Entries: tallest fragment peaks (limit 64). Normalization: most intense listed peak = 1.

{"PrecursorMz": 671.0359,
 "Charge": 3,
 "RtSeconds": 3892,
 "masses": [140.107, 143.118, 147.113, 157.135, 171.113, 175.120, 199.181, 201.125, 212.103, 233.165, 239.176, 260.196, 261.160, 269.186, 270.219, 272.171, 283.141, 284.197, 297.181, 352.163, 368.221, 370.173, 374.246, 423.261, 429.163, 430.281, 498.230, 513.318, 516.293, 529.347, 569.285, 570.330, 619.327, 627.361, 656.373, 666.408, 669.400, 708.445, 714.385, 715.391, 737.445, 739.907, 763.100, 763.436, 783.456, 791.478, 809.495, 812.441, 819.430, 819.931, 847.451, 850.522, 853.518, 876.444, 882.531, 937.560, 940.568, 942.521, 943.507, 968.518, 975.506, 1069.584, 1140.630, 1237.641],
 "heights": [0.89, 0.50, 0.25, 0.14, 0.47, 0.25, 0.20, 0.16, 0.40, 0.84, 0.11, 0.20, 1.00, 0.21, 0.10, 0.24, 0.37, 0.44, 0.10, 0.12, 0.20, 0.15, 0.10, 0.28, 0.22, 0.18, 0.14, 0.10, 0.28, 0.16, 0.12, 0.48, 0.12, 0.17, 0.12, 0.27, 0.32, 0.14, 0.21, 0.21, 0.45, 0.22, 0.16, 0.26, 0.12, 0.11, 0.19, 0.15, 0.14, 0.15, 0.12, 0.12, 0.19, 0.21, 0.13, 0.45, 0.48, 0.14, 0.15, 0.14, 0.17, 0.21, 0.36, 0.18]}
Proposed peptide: FLIPNASQAESK(prop)VFYLK (90%)
Modifications: propionylation on K12; Chemical formula: C96H147N21O26; Monoisotopic mass: 2010.0826 Da; Precursor error: +1.6 ppm; Bond coverage: 12 of 16; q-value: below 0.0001; Order not shown by the fragments: F1-L2, P4-A6, S7-Q8
Peak annotations: 147.113 is y1 +K, 260.196 is y2 +L, 423.261 is y3 +Y, 570.330 is y4 +F, 669.400 is y5 +V, 853.518 is y6 +K(prop), 940.568 is y7 +S, 1069.584 is y8 +E, 1140.630 is y9 +A, 819.430 is y14 2+, 261.160 is b2 +FL, 374.246 is b3 +I, 656.373 is b6 +PNA, 942.521 is b9 +SQA, 876.444 is b15 2+, 233.165 is a2, 283.141 is int PNA, 370.173 is int PNAS, 498.230 is int PNASQ, 819.931 is y14 2+ isotope

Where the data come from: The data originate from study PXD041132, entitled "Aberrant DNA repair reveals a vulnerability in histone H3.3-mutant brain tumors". Sample origin: Homo sapiens. Sample conditions: strain: U2OS; material: cells (histone gel bands from total extract). Cleaved with trypsin. How were the spectra acquired? On Q Exactive HF, using HCD.